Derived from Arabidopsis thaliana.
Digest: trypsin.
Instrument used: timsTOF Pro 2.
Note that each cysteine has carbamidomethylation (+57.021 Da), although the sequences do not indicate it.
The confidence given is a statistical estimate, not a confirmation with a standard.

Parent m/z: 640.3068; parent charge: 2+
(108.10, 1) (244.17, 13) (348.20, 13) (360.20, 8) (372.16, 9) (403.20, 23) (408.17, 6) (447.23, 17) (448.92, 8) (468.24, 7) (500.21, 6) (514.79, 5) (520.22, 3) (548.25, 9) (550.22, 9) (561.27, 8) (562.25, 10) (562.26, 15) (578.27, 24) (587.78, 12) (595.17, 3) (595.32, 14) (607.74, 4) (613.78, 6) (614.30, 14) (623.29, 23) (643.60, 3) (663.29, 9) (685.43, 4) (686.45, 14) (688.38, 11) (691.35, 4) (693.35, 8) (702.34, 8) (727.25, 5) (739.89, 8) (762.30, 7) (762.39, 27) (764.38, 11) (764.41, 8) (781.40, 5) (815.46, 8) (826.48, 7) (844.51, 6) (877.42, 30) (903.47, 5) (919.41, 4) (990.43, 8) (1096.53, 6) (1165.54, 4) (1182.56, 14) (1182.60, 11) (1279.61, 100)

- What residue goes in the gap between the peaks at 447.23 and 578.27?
  Here the gap is 131.04, a match for methionine (M) with its residue mass of 131.04.

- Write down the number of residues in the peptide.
  The peptide is 12 residues long.

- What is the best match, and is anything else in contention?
  PSAFDALMSNAR, 0.99

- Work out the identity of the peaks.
  360.20 → y3
403.20 → b4
447.23 → y4
500.21 → b5-H2O
578.27 → y5
691.35 → y6
702.34 → b7
762.39 → y7
877.42 → y8
1165.54 → y11-NH3
1182.56 → y11

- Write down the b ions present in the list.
  b4 and b7.